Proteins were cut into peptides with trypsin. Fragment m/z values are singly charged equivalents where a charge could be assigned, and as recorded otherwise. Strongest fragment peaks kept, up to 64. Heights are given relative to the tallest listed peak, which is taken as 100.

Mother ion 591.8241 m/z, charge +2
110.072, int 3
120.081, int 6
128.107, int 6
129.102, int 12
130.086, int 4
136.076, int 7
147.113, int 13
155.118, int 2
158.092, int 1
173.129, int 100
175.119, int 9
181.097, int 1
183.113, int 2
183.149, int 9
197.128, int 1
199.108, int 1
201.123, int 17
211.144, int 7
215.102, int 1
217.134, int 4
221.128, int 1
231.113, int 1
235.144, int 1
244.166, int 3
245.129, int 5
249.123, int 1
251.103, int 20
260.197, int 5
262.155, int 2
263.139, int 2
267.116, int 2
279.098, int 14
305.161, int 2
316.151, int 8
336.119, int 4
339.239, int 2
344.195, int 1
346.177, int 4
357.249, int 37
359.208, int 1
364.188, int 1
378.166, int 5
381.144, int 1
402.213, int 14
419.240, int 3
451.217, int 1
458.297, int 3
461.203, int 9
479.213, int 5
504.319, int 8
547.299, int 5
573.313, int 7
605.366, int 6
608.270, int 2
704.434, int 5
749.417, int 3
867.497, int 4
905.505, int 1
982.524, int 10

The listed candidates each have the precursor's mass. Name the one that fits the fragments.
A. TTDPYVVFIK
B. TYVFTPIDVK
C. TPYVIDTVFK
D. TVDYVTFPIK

Choice D (TVDYVTFPIK).

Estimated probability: 99%
Marked peaks: 120.081 = F immonium; 129.102 = y1-H2O+; 130.086 = y1-NH3+; 136.076 = Y immonium; 147.113 = y1+; 173.129 = a2+; 183.113 = b2-H2O+; 183.149 = int PI-CO; 201.123 = b2+; 211.144 = int PI; 215.102 = int VD; 217.134 = int FP-CO; 221.128 = int TF-CO; 231.113 = int TF-H2O; 235.144 = int YV-CO; 245.129 = int FP; 249.123 = int TF; 251.103 = int DY-CO; 260.197 = y2+; 263.139 = int YV; 279.098 = int DY; 316.151 = b3+; 339.239 = y3-H2O+; 346.177 = int TFP; 357.249 = y3+; 364.188 = int YVT; 378.166 = int VDY; 451.217 = a4+; 461.203 = b4-H2O+; 479.213 = b4+; 504.319 = y4+; 605.366 = y5+; 704.434 = y6+; 867.497 = y7+; 982.524 = y8+